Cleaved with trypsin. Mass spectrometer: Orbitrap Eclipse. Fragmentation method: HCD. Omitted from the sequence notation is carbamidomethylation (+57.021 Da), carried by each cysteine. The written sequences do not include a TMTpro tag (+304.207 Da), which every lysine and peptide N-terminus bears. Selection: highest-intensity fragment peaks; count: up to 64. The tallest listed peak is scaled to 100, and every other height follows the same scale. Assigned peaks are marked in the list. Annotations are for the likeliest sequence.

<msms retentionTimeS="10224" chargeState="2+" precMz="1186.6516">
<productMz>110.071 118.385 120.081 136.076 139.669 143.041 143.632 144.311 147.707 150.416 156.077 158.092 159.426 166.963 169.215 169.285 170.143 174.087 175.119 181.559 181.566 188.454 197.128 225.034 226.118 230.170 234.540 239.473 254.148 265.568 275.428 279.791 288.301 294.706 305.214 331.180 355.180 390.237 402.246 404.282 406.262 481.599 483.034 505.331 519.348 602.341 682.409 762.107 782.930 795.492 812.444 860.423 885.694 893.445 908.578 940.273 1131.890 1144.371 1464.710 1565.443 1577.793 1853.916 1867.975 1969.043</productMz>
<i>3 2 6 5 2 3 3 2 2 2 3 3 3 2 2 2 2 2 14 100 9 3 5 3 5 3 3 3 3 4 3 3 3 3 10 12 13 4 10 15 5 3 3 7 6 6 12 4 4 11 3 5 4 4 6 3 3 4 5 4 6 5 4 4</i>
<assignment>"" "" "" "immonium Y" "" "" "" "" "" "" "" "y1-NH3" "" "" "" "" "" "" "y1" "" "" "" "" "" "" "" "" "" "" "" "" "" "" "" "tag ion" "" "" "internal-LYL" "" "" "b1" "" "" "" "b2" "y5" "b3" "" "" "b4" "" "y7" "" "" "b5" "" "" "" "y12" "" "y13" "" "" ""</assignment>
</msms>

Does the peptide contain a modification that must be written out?
The answer is no.

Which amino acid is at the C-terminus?
Arginine, R.

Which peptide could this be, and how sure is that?
TLYLLYAQLEEEWGLAR
Estimated probability: 99%

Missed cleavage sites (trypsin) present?
No, none.